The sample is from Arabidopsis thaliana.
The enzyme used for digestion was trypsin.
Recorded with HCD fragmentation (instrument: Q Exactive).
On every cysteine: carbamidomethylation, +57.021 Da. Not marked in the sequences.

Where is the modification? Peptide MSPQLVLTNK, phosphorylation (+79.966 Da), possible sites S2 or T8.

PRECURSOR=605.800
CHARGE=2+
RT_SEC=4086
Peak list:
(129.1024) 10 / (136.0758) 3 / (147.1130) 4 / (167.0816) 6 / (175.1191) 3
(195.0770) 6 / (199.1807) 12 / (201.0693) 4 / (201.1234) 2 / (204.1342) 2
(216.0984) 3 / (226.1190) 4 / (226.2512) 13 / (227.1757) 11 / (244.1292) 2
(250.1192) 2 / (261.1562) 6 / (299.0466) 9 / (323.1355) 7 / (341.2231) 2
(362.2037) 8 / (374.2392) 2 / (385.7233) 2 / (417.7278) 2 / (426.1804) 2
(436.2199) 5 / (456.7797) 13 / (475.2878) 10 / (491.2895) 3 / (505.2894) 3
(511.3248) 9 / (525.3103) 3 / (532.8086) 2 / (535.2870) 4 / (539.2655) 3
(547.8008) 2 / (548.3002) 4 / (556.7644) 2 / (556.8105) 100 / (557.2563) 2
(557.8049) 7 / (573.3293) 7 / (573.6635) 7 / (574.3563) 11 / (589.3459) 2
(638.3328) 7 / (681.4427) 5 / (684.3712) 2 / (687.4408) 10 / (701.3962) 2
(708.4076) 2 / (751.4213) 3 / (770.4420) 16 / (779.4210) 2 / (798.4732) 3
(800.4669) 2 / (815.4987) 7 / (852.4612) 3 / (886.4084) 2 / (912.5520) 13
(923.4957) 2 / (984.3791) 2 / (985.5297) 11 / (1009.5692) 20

Assigned site S2: MS(+79.97)PQLVLTNK. The modification must be on S2, not on T8, to fit y8++ at 456.7797, y5 at 574.3563 and y8 at 912.5520.

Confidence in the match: confident
Annotation: 129.1024 y1-H2O, 147.1130 y1, 201.0693 b2-H3PO4, 216.0984 int TN, 226.1190 int PQ, 244.1292 y2-NH3, 261.1562 y2, 299.0466 b2, 362.2037 y3, 426.1804 b4-H3PO4, 456.7797 y8++, 475.2878 y4, 491.2895 y9-H3PO4++, 539.2655 b5-H3PO4, 556.8105 precursor-H3PO4++, 574.3563 y5, 638.3328 b6-H3PO4, 687.4408 y6, 751.4213 b7-H3PO4, 798.4732 y7-NH3, 815.4987 y7, 852.4612 b8-H3PO4, 912.5520 y8